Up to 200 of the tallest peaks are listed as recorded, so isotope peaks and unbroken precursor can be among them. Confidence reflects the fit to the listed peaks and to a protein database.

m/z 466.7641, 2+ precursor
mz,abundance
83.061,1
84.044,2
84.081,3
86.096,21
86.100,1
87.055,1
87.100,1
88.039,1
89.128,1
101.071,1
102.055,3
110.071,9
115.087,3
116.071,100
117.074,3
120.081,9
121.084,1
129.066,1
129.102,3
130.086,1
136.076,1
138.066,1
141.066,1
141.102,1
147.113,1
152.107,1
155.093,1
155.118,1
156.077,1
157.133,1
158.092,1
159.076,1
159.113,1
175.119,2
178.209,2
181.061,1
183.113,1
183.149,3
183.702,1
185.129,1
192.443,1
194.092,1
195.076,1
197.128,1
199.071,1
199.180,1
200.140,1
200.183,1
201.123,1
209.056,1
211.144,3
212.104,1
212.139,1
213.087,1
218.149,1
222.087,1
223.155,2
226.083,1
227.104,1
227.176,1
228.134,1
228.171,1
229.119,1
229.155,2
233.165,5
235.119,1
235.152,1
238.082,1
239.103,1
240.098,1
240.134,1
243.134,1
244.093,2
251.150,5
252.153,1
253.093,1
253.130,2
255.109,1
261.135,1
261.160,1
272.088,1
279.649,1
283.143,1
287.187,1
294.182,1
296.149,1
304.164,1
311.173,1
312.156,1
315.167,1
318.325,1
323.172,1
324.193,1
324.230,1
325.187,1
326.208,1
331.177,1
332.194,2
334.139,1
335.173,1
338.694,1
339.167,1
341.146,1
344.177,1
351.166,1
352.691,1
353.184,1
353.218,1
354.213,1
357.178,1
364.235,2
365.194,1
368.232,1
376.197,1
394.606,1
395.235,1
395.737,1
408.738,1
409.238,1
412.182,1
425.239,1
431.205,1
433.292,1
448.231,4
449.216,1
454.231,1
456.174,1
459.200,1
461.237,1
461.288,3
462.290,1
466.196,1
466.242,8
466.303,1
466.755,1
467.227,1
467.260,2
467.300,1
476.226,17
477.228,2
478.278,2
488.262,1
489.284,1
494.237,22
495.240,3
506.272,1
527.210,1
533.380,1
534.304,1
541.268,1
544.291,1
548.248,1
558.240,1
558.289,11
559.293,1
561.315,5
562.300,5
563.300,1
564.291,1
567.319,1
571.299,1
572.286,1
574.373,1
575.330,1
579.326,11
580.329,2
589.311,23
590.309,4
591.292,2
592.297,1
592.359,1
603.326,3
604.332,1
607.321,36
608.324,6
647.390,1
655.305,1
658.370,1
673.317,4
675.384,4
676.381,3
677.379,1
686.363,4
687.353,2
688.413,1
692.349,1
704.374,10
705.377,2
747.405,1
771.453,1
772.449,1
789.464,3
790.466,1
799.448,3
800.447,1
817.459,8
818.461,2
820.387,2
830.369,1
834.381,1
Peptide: unknown
Observed mass: 931.514 Da

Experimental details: Species sampled: Borreliella burgdorferi. Conditions of this sample: run type: fraction series; strain: B31-5A4; extract: total proteome, high pH reversed-phase fractionation; fraction: fraction 2.